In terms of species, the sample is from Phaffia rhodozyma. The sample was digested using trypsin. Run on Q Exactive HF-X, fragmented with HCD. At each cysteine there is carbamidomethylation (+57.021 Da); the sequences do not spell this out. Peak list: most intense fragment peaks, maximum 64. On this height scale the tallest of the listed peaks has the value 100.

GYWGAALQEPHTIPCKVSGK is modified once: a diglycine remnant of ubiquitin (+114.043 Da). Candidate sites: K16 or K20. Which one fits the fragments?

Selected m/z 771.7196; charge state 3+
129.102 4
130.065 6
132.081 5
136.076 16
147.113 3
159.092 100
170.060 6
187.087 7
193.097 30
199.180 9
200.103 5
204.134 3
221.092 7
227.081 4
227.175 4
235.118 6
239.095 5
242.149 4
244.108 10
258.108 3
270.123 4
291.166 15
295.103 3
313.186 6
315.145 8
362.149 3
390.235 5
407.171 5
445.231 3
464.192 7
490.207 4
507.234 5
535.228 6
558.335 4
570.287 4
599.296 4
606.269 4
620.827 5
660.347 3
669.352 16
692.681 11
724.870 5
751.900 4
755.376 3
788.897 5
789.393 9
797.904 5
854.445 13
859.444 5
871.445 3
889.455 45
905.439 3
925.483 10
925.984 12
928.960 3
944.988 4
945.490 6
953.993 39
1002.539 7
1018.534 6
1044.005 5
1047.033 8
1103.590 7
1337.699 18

So it is K16: GYWGAALQEPHTIPCK(gg)VSGK. K16 fits y2 at 204.134, y3 at 291.166 and y4 at 390.235; the alternative, K20, fails to.

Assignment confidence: 99%
Peak identities:
- 147.113: y1
- 204.134: y2
- 291.166: y3
- 390.235: y4
- 889.455: y7
- 445.231: y7^2
- 1002.539: y8
- 1103.590: y9
- 620.827: y10^2
- 1337.699: y11
- 669.352: y11^2
- 797.904: y13^2
- 854.445: y14^2
- 925.483: y16^2
- 953.993: y17^2
- 1047.033: y18^2
- 221.092: b2
- 407.171: b3
- 464.192: b4
- 535.228: b5
- 606.269: b6
- 129.102: y1-H2O
- 871.445: y7-H2O
- 660.347: y11-H2O^2
- 724.870: y12-H2O^2
- 788.897: y13-H2O^2
- 789.393: y13-NH3^2
- 944.988: y17-H2O^2
- 193.097: a2
- 507.234: a5
- 200.103: int GAA
- 235.118: int PH
- 242.149: int LQ
- 244.108: int WG
- 258.108: int QE
- 313.186: int ALQ
- 315.145: int WGA
- 599.296: int PCK(gg)V
- 136.076: imm(Y)
- 159.092: imm(W)
- 925.984: y16^2 M+1
- 945.490: y17-H2O^2 M+1